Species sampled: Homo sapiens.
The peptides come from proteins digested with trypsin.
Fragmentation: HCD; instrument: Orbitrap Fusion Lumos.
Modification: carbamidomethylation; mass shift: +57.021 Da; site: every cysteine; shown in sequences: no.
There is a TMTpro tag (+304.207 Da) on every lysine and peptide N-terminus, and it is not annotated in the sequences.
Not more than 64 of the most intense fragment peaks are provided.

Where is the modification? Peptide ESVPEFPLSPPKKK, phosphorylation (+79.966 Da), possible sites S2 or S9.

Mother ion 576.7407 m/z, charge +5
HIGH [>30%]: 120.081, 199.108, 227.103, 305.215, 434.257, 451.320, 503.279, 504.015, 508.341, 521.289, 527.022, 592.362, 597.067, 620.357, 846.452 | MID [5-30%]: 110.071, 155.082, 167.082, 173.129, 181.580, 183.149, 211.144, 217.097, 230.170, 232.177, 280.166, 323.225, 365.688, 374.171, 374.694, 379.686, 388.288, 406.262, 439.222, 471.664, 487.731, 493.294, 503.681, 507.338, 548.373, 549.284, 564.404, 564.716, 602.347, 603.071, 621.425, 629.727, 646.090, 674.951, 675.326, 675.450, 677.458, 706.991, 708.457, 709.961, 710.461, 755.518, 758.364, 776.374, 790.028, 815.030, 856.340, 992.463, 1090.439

It sits on S9: ESVPEFPLS[+79.9663]PPKKK. When tested against b2 at 521.289, b3 at 620.357 and b5 at 846.452, the placement at S9 holds and the placement at S2 does not.

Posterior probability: 0.99
Peak identities: 120.081 (imm. F), 183.149 (PL-28 internal), 199.108 (PE-28 internal), 211.144 (PL internal), 227.103 (PE internal), 305.215 (whole tag), 374.171 (PEF internal), 406.262 (a1), 434.257 (b1), 451.320 (y1), 471.664 (y4^3+), 493.294 (a2), 503.279 (b2-18), 504.015 (y5^3+), 521.289 (b2), 592.362 (a3), 602.347 (b3-18), 620.357 (b3), 629.727 (y8^3+), 706.991 (y4^2+), 755.518 (y5^2+), 790.028 (y6-98^2+), 846.452 (b5)